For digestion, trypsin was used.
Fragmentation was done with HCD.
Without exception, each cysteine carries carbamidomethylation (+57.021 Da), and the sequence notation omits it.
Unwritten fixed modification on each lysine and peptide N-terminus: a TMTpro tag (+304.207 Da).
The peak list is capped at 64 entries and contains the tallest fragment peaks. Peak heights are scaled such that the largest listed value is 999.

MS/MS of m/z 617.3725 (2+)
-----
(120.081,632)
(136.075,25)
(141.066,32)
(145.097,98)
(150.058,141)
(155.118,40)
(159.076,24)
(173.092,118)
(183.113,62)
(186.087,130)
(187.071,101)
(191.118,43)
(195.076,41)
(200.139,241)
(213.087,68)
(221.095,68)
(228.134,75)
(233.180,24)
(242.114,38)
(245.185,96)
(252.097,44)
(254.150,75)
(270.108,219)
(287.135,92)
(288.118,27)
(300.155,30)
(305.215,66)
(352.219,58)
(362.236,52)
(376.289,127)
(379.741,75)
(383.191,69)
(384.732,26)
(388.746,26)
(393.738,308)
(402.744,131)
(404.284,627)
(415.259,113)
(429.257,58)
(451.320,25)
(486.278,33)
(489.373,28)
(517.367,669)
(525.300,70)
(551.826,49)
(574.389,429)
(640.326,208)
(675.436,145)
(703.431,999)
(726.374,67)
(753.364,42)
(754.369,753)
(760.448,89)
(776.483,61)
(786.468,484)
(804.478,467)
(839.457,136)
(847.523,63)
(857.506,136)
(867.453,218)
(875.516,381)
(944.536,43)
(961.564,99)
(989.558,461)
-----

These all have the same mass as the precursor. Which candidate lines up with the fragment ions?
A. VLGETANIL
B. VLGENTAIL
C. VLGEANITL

It's A: VLGETANIL.

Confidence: 99%
Fragment ions: 245.185 y(2); 404.284 b(1); 517.367 b(2); 574.389 b(3); 703.431 b(4); 804.478 b(5); 875.516 b(6); 989.558 b(7); 786.468 b(5)-H2O; 857.506 b(6)-H2O; 376.289 a(1); 489.373 a(2); 675.436 a(4); 776.483 a(5); 847.523 a(6); 961.564 a(7); 145.097 int TA-CO; 159.076 int GE-CO; 173.092 int TA; 186.087 int AN; 187.071 int GE; 200.139 int NI-CO; 228.134 int NI; 270.108 int GET-H2O; 287.135 int TAN; 288.118 int GET; 300.155 int LGE; 305.215 intact tag